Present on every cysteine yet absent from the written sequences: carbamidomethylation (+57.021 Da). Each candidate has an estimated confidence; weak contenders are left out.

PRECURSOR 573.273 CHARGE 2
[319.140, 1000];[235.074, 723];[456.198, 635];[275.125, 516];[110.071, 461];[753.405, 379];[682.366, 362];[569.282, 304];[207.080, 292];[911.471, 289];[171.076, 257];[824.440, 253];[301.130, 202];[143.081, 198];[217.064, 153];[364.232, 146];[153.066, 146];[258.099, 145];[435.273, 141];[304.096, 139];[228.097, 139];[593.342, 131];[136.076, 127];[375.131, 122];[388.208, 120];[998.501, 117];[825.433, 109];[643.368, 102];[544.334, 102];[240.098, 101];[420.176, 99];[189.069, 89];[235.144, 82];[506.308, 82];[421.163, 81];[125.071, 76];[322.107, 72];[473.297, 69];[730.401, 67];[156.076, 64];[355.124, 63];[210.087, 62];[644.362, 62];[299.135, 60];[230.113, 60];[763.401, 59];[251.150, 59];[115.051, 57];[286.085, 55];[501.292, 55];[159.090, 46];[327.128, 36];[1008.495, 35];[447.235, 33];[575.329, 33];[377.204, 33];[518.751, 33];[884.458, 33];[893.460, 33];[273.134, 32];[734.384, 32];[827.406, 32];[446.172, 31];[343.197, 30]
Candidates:
#1 M[+15.9949]SSAALIHHY | firm, 99%
PTMs: oxidation on M1
Elemental formula: C50H76N14O15S
Matched intensity: 76%
Bonds covered: 8 of 9
Protein: 4-hydroxy-2-oxoglutarate aldolase, mitochondrial (HOGA1, Q86XE5)
Order taken from the database: H9-Y10
Interpreted peaks:
| m/z | ion |
|---|---|
| 110.071 | H immonium |
| 136.076 | Y immonium |
| 143.081 | internal AA |
| 171.076 | b2-CH4SO |
| 207.080 | a2 |
| 217.064 | b2-H2O |
| 230.113 | internal SAA |
| 235.074 | b2 |
| 251.150 | internal IH |
| 275.125 | internal HH |
| 301.130 | y2-H2O |
| 304.096 | b3-H2O |
| 319.140 | y2 |
| 322.107 | b3 |
| 343.197 | internal SAAL |
| 364.232 | internal LIH |
| 375.131 | b4-H2O |
| 377.204 | y6^2 |
| 388.208 | internal IHH |
| 435.273 | internal ALIH |
| 446.172 | b5-H2O |
| 447.235 | y8-H2O^2 |
| 456.198 | y3 |
| 501.292 | internal LIHH |
| 569.282 | y4 |
| 682.366 | y5 |
| 753.405 | y6 |
| 824.440 | y7 |
| 827.406 | b8 |
| 893.460 | y8-H2O |
| 911.471 | y8 |
| 998.501 | y9 |

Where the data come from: Organism(s): Homo sapiens. The spectra were recorded with HCD fragmentation.